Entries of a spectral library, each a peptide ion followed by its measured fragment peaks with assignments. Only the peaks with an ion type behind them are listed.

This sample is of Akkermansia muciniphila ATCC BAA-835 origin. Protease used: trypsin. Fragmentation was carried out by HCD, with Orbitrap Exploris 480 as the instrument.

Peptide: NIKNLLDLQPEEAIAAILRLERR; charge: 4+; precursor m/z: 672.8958
101.071[10] <imm(Q)>
102.055[7] <imm(E)>
175.119[13] <y1>
200.139[11] <a2>
227.102[4] <int PE>
228.134[5] <b2>
406.237[5] <b7++>
546.321[30] <y14+++>
549.352[7] <y9++>
605.890[6] <y10++>
641.411[8] <y11++>
696.443[5] <b6>
705.931[15] <y12++>
770.453[12] <y13++>
809.973[9] <y14-H2O++>
810.470[15] <y14-NH3++>
811.468[31] <b7>
818.979[100] <y14++>
874.498[9] <y15-NH3++>
883.004[5] <y15++>
924.552[8] <b8>
930.553[5] <y16-H2O++>
1052.612[5] <b9>
Certainty: 99%

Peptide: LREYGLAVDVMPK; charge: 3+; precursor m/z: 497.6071
104.053[6] <imm(M)>
129.102[17] <y1-H2O>
130.086[3] <y1-NH3>
136.075[11] <imm(Y)>
143.118[26] <int GL-CO>
147.113[10] <y1>
171.112[9] <int GL>
187.108[10] <int VD-CO>
215.102[13] <int VD>
226.155[10] <y2-H2O>
244.165[97] <y2>
253.166[4] <b2-NH3>
270.192[3] <b2>
286.140[8] <int AVD>
310.163[3] <b5++>
314.172[10] <int VDV>
344.690[4] <y6++>
366.706[3] <b6++>
375.205[23] <y3>
385.209[8] <int AVDV>
399.236[4] <b3>
474.274[26] <y4>
562.300[4] <b4>
589.301[88] <y5>
591.322[12] <a5>
602.294[2] <b5-NH3>
619.319[100] <b5>
688.370[44] <y6>
704.409[42] <a6>
732.404[85] <b6>
759.405[33] <y7>
775.446[28] <a7>
803.440[71] <b7>
1017.539[7] <b9>
Certainty: 99%

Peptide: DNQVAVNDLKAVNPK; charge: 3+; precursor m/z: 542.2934
101.071[19] <imm(Q)>
129.102[30] <y1-H2O>
143.118[21] <int VA-CO>
147.113[8] <y1>
171.113[16] <int VA>
200.140[8] <int KA>
202.082[6] <a2>
212.067[7] <b2-H2O>
213.050[9] <b2-NH3>
226.155[7] <y2-H2O>
230.077[29] <b2>
244.166[30] <y2>
329.144[5] <int VND>
341.109[13] <b3-NH3>
358.138[20] <b3>
358.210[13] <y3>
385.253[10] <y7++>
400.181[7] <int AVND>
457.275[5] <y4>
491.276[5] <y9-NH3++>
499.785[33] <y9++>
528.316[25] <y5>
549.321[34] <y10++>
576.323[7] <y11-NH3++>
584.838[100] <y11++>
634.373[29] <y12++>
656.410[21] <y6>
689.398[7] <y13-H2O++>
689.891[17] <y13-NH3++>
769.497[12] <y7>
884.519[12] <y8>
981.536[6] <y9-NH3>
998.564[25] <y9>
1097.633[6] <y10>
1168.669[6] <y11>
Certainty: 99%